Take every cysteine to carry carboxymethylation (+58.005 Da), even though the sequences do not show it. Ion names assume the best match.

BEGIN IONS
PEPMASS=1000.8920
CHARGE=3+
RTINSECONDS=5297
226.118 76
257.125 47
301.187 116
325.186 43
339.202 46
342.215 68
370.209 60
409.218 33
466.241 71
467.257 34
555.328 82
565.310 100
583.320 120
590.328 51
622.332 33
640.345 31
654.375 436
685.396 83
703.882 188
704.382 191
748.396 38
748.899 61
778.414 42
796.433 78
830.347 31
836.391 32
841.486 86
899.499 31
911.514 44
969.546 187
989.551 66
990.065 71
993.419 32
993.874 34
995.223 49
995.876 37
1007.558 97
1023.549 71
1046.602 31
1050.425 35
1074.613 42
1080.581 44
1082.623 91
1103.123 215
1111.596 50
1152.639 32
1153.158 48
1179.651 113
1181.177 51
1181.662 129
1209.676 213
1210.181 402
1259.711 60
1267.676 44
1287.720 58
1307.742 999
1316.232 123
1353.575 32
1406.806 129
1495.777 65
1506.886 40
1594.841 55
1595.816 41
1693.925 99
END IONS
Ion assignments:
301.187: y3+ +PGK
685.396: y8+
841.486: y10+ +GV
969.546: y12+ +GA
1082.623: y13+ +L
1307.742: y15+ +PQ
654.375: y15++
1406.806: y16+ +V
911.514: y21++
989.551: y23++ +GV
1074.613: y25++ +GL
1103.123: y26++ +G
1152.639: y27++ +V
1181.177: y28++ +G
1209.676: y29++ +G
1287.720: y31++ +GV
1316.232: y32++ +G
257.125: b4+
370.209: b5+ +L
583.320: b8+ +GGV
640.345: b9+ +G
796.433: b11+ +GV
1023.549: b14+ +GGL
1080.581: b15+ +G
1179.651: b16+ +V
1495.777: b20+
1594.841: b21+ +V
1693.925: b22+ +V
409.218: b6-H2O+
466.241: b7-H2O+
565.310: b8-H2O+
622.332: b9-H2O+
778.414: b11-H2O+
342.215: a5+
555.328: a8+
995.223: p-NH3+++
226.118: int PQ
325.186: int VPQ
339.202: int PQL
1210.181: y29++ 13C
Best match: AGAGLGGVGGVGGLGVSTGAVVPQLGAGVGAGAKPGK
Reliability: 0.99
Next best: none
Mods: none
Molecular formula: C130H222N40O41
Precursor mass error: +0.9 ppm
Bond coverage: 19 of 36
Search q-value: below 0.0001
Measured neutral mass: 2999.654 Da

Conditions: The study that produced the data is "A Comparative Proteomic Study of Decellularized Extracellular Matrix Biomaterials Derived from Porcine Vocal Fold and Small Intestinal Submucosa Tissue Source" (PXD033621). Source species: Sus scrofa. Experimental condition: material: vocal fold; treatment: native (not decellularized). The peptides result from digestion with trypsin. The peptides were measured on Orbitrap Fusion.